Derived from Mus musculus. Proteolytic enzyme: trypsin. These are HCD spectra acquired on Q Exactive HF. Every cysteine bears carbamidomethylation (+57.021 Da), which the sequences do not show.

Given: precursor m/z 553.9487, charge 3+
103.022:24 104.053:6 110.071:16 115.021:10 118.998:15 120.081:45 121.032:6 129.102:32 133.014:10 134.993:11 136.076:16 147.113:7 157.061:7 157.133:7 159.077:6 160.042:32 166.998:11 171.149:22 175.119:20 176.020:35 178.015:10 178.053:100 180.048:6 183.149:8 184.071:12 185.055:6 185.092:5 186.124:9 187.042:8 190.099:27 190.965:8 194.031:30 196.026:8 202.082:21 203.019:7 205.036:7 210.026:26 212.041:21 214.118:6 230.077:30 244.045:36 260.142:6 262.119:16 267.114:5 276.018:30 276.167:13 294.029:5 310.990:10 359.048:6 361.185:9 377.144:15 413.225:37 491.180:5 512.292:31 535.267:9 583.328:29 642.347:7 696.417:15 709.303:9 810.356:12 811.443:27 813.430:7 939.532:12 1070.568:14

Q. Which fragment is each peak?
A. 104.053 (immonium M) | 110.071 (immonium H) | 120.081 (immonium F) | 175.119 (y1) | 202.082 (a2) | 230.077 (b2) | 276.167 (y2) | 361.185 (int FNV) | 377.144 (b3) | 413.225 (y3) | 491.180 (b4) | 512.292 (y4) | 583.328 (y5) | 642.347 (y11^2) | 696.417 (y6) | 811.443 (y7) | 939.532 (y8) | 1070.568 (y9)

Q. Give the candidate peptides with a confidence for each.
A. NDFNVMKDLAVHTR (prob. 0.99)

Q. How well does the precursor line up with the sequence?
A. From the calculated m/z, 553.9472, an error of +2.6 ppm follows.

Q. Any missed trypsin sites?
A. n = 1; after K7.

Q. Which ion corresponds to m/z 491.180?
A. The ion b4 gives the peak at m/z 491.180; it corresponds to the first 4 residues (NDFN), charge 1+.

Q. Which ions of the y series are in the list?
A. y1, y2, y3, y4, y5, y6, y7, y8, y9 and y11.